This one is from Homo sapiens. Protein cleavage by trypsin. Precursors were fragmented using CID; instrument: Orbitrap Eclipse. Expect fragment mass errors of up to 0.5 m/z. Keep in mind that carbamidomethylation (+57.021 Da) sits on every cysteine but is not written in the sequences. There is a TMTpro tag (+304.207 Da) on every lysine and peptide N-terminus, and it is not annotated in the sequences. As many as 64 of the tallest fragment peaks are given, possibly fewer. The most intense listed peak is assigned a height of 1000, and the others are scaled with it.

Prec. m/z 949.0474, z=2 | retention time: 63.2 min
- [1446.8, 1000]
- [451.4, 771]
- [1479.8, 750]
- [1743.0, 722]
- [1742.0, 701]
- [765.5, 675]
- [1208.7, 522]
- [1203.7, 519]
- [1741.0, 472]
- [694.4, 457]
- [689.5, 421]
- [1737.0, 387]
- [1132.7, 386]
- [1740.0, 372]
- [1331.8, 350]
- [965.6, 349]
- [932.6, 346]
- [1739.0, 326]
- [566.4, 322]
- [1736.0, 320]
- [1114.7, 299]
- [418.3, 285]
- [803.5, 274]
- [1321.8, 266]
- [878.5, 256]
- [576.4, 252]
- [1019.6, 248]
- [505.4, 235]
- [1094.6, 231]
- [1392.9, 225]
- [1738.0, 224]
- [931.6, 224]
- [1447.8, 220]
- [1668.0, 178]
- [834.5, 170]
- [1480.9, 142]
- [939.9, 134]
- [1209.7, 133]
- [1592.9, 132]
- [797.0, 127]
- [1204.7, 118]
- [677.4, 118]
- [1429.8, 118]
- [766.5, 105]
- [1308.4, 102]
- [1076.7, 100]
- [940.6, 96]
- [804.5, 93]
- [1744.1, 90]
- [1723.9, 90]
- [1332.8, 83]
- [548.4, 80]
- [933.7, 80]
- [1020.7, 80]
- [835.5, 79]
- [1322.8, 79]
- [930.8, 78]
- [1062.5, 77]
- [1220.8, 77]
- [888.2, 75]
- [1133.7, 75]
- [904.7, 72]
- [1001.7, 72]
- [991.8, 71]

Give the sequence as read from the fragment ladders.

Since the precursor at m/z 949.0474 has charge 2+, its neutral mass is 1896.080 Da.

From the C-terminus, the y series, with water plus one proton (19.018) as its origin:
y1 451.4: +432.4 = K(+304.21)
y2 566.4: +115.0 = D
y3 694.4: +128.0 = Q
y4 765.5: +71.1 = A
y5 878.5: +113.0 = L/I
y6 965.6: +87.1 = S
y7 1094.6: +129.0 = E
y8 1208.7: +114.1 = N
y9 1321.8: +113.1 = L/I
y10 1392.9: +71.1 = A
y11 1479.8: +86.9 = S
Whole peptide (MH+) minus the last y ion: 417.3 = L/I with the terminal +304.21

For the b series, read from the N-terminus and start from a proton (1.007):
b1 418.3: +417.3 = L/I with the terminal +304.21
b2 505.4: +87.1 = S
b3 576.4: +71.0 = A
b4 689.5: +113.1 = L/I
b5 803.5: +114.0 = N
b6 932.6: +129.1 = E
b7 1019.6: +87.0 = S
b8 1132.7: +113.1 = L/I
b9 1203.7: +71.0 = A
b10 1331.8: +128.1 = Q
b11 1446.8: +115.0 = D
Step from the final b ion to the whole peptide (MH+ - H2O): 432.3 = K(+304.21)

LSALNESLAQDK matches; calculated mass 1896.081 Da. The masses do not tell L from I, so that choice is not read from the ladders.

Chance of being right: 0.99
Interpreted peaks: b1 (418.3); y1 (451.4); b2 (505.4); a3 or y2-H2O (548.4); y2 (566.4); b3 (576.4); y3-NH3 (677.4); b4 (689.5); y3 (694.4); y4 (765.5); y4 iso1 (766.5); b5 (803.5); b5 iso1 (804.5); y5 (878.5); b6 (932.6); b6 iso1 (933.7); precursor-H2O 2+ (939.9); y6 (965.6); b7-H2O (1001.7); b7 (1019.6); b7 iso1 (1020.7); y7-H2O (1076.7); y7 (1094.6); b8-H2O (1114.7); b8 (1132.7); b8 iso1 (1133.7); b9 (1203.7); b9 iso1 (1204.7); y8 (1208.7); y8 iso1 (1209.7); y9 (1321.8); y9 iso1 (1322.8); b10 (1331.8); b10 iso1 (1332.8); y10 (1392.9); b11-NH3 (1429.8); b11 (1446.8); b11 iso1 (1447.8); y11 (1479.8); y11 iso1 (1480.9)